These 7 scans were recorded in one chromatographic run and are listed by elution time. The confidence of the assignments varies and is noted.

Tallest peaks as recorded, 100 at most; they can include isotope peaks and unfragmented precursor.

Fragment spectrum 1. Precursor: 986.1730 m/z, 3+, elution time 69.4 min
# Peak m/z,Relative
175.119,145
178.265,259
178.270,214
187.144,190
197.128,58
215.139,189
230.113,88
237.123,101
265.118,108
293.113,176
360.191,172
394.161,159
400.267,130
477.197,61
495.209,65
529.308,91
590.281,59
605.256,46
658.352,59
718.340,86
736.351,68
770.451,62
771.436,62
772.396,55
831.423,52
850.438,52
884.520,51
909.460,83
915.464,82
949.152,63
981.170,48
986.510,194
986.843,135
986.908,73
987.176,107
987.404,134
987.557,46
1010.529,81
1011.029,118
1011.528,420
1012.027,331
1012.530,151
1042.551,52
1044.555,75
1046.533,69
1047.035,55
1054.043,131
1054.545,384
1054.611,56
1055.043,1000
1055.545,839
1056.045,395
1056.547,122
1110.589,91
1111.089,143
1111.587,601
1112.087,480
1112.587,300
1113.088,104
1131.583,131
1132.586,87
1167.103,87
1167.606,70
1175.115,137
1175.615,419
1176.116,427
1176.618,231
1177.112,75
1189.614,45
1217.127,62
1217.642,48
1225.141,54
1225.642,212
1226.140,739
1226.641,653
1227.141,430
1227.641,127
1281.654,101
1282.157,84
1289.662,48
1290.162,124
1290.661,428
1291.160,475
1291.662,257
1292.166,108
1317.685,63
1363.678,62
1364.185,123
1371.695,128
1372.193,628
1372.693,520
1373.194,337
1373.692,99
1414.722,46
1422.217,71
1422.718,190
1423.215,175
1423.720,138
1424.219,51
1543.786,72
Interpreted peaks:
175.119: y1+ +R
400.267: y3+ +PK
529.308: y4+ +E
770.451: y6+ +LQ
1011.029: y17++
1054.545: y18++ +S
1111.089: y19++ +I
1175.115: y20++ +Q
1225.642: y21++ +T
1290.162: y22++ +E
1371.695: y23++ +Y
1422.217: y24++ +T
215.139: b2+ +IT
736.351: b6+
1189.614: b10+
1217.127: y21-NH3++
1281.654: y22-NH3++
197.128: b2-H2O+
360.191: b3-H2O+
590.281: b5-H2O+
718.340: b6-H2O+
831.423: b7-H2O+
187.144: a2+
394.161: int TYE
495.209: int TYET
1282.157: y22-NH3++ isotope
1422.718: y24++ isotope
1423.215: y24++ 2nd isotope
1423.720: y24++ 3rd isotope
Rank 1: ITYETQISPRPQPESVSC[Carbamidomethyl]ILQEPKR
Posterior probability: 0.90

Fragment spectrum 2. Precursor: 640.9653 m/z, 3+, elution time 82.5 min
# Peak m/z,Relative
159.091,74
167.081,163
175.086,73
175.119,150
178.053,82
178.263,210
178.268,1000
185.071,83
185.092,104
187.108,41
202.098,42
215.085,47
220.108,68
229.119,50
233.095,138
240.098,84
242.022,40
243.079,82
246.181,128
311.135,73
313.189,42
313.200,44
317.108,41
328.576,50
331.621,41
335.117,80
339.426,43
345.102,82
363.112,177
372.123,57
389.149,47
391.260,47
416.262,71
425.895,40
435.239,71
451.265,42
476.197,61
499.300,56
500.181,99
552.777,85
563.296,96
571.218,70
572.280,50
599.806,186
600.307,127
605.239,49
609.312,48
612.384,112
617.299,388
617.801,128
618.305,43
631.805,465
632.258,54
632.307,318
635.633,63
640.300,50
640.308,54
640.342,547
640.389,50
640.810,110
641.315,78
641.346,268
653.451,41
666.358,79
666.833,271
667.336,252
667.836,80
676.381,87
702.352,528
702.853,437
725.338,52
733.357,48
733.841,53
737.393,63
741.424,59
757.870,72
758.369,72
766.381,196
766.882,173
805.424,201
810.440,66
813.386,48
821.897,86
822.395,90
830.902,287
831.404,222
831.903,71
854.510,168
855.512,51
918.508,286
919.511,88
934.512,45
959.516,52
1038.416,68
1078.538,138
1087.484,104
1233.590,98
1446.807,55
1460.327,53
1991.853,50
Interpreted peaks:
246.181: y2+ +VK
552.777: y9++
1233.590: y10+ +E
617.299: y10++
666.833: y11++ +V
702.352: y12++ +A
766.381: y13++ +Q
830.902: y14++ +E
757.870: y13-NH3++
821.897: y14-H2O++
243.079: b2-H2O+
372.123: b3-H2O+
500.181: b4-H2O+
571.218: b5-H2O+
233.095: a2+
389.149: int MEQ
617.801: y10++ isotope
618.305: y10++ 2nd isotope
667.336: y11++ isotope
667.836: y11++ 2nd isotope
702.853: y12++ isotope
758.369: y13-NH3++ isotope
766.882: y13++ isotope
822.395: y14-H2O++ isotope
831.404: y14++ isotope
831.903: y14++ 2nd isotope
Rank 1: EMEQAVELC[Carbamidomethyl]GRENEVK
Posterior probability: 0.90

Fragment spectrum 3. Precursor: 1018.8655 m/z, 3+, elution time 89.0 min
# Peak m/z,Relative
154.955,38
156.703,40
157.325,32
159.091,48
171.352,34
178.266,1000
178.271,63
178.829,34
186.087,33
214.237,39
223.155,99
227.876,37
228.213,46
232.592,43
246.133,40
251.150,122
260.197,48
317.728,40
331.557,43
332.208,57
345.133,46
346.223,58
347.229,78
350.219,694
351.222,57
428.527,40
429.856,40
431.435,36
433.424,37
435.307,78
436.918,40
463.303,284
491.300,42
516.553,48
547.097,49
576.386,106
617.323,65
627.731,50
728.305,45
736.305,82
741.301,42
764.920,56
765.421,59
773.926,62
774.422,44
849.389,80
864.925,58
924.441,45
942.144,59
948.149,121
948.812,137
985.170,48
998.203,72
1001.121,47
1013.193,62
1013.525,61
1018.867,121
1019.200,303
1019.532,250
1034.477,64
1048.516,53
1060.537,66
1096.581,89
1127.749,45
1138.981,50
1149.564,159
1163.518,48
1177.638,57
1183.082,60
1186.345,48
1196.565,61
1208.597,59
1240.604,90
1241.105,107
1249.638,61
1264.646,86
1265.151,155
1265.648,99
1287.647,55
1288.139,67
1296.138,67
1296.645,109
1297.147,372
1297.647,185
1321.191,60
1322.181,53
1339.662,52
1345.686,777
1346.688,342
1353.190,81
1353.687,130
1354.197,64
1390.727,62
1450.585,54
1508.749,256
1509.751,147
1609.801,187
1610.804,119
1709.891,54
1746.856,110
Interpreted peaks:
260.197: y2+ +LK
347.229: y3+ +S
1048.516: y9+
1149.564: y10+ +T
1345.686: y12+ +PV
1508.749: y13+ +Y
1609.801: y14+ +T
1746.856: y15+ +H
1183.082: y21++
1353.190: y24++ +ILN
948.149: y25+++ +H
350.219: b3+ +LVH
463.303: b4+ +I
576.386: b5+ +L
773.926: b14++
1709.891: b15+ +Y
864.925: y15-H2O++
1287.647: y23-H2O++
1321.191: y24-CH4SO++
332.208: b3-H2O+
1177.638: b11-H2O+
764.920: b14-H2O++
435.307: a4+
1013.193: p-NH3+++
1018.867: p+++
223.155: int HI-CO
251.150: int HI
351.222: b3+ isotope
765.421: b14-H2O++ isotope
774.422: b14++ isotope
1013.525: p-NH3+++ isotope
1019.200: p+++ isotope
1019.532: p+++ 2nd isotope
1288.139: y23-H2O++ isotope
1346.688: y12+ isotope
1353.687: y24++ isotope
1354.197: y24++ 2nd isotope
1509.751: y13+ isotope
1610.804: y14+ isotope
Rank 1: LVHILNM[Oxidation]VTGTIHTYPVTEDESLQSLK
Posterior probability: 0.90

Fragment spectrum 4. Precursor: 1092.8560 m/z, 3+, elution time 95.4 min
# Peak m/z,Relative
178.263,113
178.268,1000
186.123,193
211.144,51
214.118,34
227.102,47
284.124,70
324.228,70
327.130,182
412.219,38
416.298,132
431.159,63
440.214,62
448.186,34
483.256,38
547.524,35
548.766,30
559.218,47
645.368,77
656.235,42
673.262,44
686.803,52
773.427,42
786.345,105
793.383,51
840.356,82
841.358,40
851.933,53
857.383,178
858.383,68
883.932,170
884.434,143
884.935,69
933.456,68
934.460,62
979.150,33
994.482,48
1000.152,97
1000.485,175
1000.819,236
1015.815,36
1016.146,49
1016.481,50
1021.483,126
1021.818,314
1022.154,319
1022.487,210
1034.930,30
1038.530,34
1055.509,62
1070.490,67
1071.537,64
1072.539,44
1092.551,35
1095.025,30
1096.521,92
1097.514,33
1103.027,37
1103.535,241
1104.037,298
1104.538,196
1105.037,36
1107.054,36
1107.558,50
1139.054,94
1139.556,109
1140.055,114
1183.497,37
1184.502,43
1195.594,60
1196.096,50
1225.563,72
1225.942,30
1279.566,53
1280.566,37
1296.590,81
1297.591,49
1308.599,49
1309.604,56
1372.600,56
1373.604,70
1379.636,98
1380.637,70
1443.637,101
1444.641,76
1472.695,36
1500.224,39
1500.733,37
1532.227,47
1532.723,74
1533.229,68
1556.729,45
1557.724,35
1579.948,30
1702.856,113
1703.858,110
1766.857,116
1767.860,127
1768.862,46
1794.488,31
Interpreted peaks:
416.298: y3+ +LRK
645.368: y6+ +GGD
773.427: y7+ +Q
933.456: y8+ +C[Carbamidomethyl]
1096.521: y9+ +Y
548.766: y9++
1225.563: y10+ +E
1372.600: y11+ +M[Oxidation]
686.803: y11++
1443.637: y12+ +A
1556.729: y13+ +L
1766.857: y15+ +PL
883.932: y15++
1103.535: y19++
1139.054: y20++ +A
1195.594: y21++ +L
1021.483: y27+++
1308.599: y11-CH4SO+
1379.636: y12-CH4SO+
1702.856: y15-CH4SO+
851.933: y15-CH4SO++
1071.537: y19-CH4SO++
1095.025: y19-NH3++
1107.054: y20-CH4SO++
1104.538: b11-CH4SO+
284.124: int PEG
324.228: int LPL
327.130: int PND
431.159: int PEGM[Oxidation]
440.214: int PNDL
559.218: int PEGM[Oxidation]Q
673.262: int PEGM[Oxidation]QN
884.434: y15++ isotope
884.935: y15++ 2nd isotope
934.460: y8+ isotope
1021.818: y27+++ isotope
1022.154: y27+++ 2nd isotope
1022.487: y27+++ 3rd isotope
1097.514: y9+ isotope
1104.037: y19++ isotope
1107.558: y20-CH4SO++ isotope
1139.556: y20++ isotope
1140.055: y20++ 2nd isotope
1196.096: y21++ isotope
1309.604: y11-CH4SO+ isotope
1373.604: y11+ isotope
1380.637: y12-CH4SO+ isotope
1444.641: y12+ isotope
1557.724: y13+ isotope
1703.858: y15-CH4SO+ isotope
1767.860: y15+ isotope
1768.862: y15+ 2nd isotope
Rank 1: DVPEGM[Oxidation]QNLAPNDLPLLAM[Oxidation]EYC[Carbamidomethyl]QGGDLRK
Posterior probability: 0.90

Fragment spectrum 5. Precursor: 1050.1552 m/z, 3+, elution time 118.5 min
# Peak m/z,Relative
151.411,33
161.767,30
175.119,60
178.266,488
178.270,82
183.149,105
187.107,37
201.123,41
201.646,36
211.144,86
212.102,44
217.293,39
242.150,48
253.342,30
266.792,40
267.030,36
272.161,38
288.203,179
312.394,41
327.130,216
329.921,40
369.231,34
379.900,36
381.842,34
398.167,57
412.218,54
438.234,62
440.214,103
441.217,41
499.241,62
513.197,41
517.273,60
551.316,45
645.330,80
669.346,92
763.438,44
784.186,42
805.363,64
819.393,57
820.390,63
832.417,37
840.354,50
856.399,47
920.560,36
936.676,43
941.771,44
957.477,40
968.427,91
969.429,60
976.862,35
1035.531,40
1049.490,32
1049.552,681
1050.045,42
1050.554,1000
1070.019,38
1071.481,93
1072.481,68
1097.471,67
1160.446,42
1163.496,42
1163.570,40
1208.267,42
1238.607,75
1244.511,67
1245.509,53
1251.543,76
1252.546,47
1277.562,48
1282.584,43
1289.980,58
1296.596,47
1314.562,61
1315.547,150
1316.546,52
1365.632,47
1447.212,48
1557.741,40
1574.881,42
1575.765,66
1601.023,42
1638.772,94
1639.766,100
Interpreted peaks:
175.119: y1+ +R
288.203: y2+ +L
517.273: y5+ +GGD
645.330: y6+ +Q
805.363: y7+ +C[Carbamidomethyl]
968.427: y8+ +Y
1097.471: y9+ +E
1244.511: y10+ +M[Oxidation]
1315.547: y11+ +A
1638.772: y14+ +PLL
1071.481: b10+
1282.584: b12+ +PN
1251.543: y11-CH4SO+
187.107: a2+
327.130: int PND
398.167: int APND
440.214: int PNDL
441.217: int PNDL isotope
969.429: y8+ isotope
1072.481: b10+ isotope
1245.509: y10+ isotope
1252.546: y11-CH4SO+ isotope
1316.546: y11+ isotope
1639.766: y14+ isotope
Rank 1: DVPEGM[Oxidation]QNLAPNDLPLLAM[Oxidation]EYC[Carbamidomethyl]QGGDLR
Posterior probability: 0.90

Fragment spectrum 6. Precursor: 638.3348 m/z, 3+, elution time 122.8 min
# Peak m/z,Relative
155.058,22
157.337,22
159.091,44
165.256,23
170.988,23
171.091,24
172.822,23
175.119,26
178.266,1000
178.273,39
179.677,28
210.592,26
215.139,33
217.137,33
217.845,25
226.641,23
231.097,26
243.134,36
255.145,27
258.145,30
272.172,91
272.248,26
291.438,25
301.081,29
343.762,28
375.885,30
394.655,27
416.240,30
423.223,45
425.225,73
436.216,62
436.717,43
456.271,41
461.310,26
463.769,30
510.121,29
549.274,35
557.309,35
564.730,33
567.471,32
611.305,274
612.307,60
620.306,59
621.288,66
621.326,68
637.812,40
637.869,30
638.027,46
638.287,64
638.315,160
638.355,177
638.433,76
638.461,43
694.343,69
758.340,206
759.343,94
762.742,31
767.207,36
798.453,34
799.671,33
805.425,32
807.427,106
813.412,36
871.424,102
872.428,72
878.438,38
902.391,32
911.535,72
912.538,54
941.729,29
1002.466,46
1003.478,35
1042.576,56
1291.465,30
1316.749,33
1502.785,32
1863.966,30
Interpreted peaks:
175.119: y1+ +R
272.172: y2+ +P
425.225: y3+ +H[Oxidation]
611.305: y4+ +W
758.340: y5+ +M[Oxidation]
871.424: y6+ +L
436.216: y6++
1002.466: y7+ +M
243.134: b2+ +LE
557.309: b4+ +KW
798.453: b6+ +LQ
911.535: b7+ +L
456.271: b7++
1042.576: b8+ +M
255.145: y2-NH3+
694.343: y5-CH4SO+
807.427: y6-CH4SO+
215.139: a2+
159.091: immonium W
436.717: y6++ isotope
612.307: y4+ isotope
759.343: y5+ isotope
872.428: y6+ isotope
912.538: b7+ isotope
Rank 1: LEKWLQLMLM[Oxidation]WH[Oxidation]PR
Posterior probability: 0.95

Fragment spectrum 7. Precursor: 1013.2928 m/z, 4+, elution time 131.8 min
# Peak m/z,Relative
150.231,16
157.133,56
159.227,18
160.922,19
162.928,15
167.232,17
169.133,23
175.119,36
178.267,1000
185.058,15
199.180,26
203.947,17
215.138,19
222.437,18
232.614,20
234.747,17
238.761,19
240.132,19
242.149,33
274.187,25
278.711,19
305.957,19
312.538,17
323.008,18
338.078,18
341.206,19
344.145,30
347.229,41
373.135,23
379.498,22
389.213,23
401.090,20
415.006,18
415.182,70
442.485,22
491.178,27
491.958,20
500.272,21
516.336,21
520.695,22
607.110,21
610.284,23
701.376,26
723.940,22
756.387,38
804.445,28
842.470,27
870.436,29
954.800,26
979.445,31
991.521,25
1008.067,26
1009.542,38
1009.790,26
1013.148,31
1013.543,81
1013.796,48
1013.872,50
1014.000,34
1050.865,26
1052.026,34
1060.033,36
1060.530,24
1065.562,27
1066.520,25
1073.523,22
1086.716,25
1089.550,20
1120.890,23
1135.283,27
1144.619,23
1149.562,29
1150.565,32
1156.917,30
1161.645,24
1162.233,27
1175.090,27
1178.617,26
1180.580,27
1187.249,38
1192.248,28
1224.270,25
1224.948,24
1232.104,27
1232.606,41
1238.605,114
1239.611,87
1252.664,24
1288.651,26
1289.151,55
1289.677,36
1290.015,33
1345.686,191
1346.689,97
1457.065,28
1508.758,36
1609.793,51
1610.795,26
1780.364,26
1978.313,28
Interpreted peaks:
347.229: y3+ +SLK
804.445: y7+
1149.562: y10+ +TED
1345.686: y12+ +PV
1508.758: y13+ +Y
1609.793: y14+ +T
1060.033: y19++
1175.090: y21++ +MV
1232.104: y22++ +N
1288.651: y23++ +L
415.182: b4+
1008.067: b18-H2O++
157.133: a2+
1060.530: y19++ isotope
1150.565: y10+ isotope
1232.606: y22++ isotope
1289.151: y23++ isotope
1346.689: y12+ isotope
1610.795: y14+ isotope
Rank 1: ALDDILNLKLVH[Oxidation]ILNMVTGTIHTYPVTEDESLQSLK
Posterior probability: 0.55
Also possible: ALDDILNLKLVHILNM[Oxidation]VTGTIHTYPVTEDESLQSLK [0.35]

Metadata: Sample species: Homo sapiens. Recorded for this sample: material: recombinant IKKbeta with IkBalpha peptide. The digest was prepared with trypsin. Note that the instrument was Orbitrap Fusion Lumos.